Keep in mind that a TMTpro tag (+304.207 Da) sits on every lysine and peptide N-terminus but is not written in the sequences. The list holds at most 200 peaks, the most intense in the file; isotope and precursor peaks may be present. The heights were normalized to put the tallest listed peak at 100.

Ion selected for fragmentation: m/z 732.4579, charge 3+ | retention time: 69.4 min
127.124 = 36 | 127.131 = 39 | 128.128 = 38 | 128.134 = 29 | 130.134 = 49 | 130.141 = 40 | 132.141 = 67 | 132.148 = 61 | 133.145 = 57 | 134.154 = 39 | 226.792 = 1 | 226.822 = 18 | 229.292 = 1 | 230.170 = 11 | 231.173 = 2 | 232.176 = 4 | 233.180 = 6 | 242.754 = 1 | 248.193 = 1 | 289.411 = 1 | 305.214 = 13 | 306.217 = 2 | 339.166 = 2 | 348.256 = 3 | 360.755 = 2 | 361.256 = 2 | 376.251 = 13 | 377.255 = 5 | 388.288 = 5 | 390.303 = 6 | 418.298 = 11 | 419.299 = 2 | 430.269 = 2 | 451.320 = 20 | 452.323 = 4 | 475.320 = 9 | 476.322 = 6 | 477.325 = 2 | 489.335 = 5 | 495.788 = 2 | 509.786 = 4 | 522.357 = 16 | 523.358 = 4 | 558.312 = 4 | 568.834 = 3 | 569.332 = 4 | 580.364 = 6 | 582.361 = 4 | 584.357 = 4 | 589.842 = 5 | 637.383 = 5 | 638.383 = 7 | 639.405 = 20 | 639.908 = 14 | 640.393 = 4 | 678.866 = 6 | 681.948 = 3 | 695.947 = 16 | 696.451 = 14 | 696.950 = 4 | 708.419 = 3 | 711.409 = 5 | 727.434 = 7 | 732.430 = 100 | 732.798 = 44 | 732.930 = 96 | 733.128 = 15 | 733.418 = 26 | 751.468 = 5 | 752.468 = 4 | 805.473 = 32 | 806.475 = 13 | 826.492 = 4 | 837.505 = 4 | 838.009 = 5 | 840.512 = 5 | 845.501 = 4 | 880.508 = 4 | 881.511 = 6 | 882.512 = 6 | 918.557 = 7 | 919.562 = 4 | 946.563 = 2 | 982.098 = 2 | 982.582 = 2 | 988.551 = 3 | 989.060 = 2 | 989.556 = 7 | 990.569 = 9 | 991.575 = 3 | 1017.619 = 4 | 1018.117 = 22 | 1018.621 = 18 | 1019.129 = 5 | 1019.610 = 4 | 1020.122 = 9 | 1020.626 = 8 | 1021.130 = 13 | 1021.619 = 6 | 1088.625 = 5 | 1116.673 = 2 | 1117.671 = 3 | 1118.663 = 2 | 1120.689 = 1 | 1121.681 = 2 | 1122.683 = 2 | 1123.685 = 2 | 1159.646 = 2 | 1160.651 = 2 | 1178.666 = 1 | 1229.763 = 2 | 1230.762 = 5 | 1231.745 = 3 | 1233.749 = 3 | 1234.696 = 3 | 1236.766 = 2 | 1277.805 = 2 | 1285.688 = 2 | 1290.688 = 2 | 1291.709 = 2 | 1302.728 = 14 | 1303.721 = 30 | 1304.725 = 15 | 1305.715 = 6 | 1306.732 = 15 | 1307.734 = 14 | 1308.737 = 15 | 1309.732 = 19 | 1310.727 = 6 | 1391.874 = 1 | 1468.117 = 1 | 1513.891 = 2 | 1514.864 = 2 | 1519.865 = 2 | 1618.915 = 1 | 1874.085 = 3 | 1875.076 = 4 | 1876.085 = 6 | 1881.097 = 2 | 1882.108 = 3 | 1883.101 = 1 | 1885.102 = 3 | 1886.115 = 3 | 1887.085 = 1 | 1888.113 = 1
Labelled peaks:
- tag reporter, 132.141
- tag reporter, 132.148
- tag reporter, 133.145
- tag reporter, 130.134
- tag reporter, 130.141
- tag reporter, 127.131
- tag reporter, 134.154
- tag reporter, 128.128
- tag reporter, 127.124
- y5, 805.473
- tag reporter, 128.134
- y1, 451.320
- b6²⁺, 639.405
- y2, 522.357
- b7²⁺, 695.947
- b6²⁺ isotope, 639.908
- b7²⁺ isotope, 696.451
- y5 isotope, 806.475
- tag ion, 305.214
- b1, 418.298
- y6, 918.557
- a1, 390.303
- b10²⁺ isotope, 838.009
- y3, 637.383
- b2, 489.335
- y1 isotope, 452.323
- y6 isotope, 919.562
- b7²⁺ 2nd isotope, 696.950
- b5, 845.501
- y2 isotope, 523.358
- b10²⁺, 837.505
- y4, 708.419
- b1 isotope, 419.299
- b6, 1277.805
- tag ion isotope, 306.217
Best candidate: IAQDLKLPADAK
Reliability: secure, 99%
Molecular formula: C81[13C]21H174N18[15N]6O27
Monoisotopic mass: 2194.3507 Da
Explained intensity: 46%
Taxon: Bdellovibrio bacteriovorus
Measured neutral mass: 2194.352 Da

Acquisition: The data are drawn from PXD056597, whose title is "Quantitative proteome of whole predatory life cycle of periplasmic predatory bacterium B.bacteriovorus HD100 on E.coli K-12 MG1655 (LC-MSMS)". Sample organism: Bdellovibrio bacteriovorus HD100. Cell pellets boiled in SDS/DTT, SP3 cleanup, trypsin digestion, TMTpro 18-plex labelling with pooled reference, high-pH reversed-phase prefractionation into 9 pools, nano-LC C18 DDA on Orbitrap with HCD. Recorded for this sample: strain: HD100 and K-12 MG1655; material: cell pellet; genotype: wild type; medium: Ca/HEPES buffer. Protein cleavage by trypsin. Recorded on Orbitrap Fusion Lumos.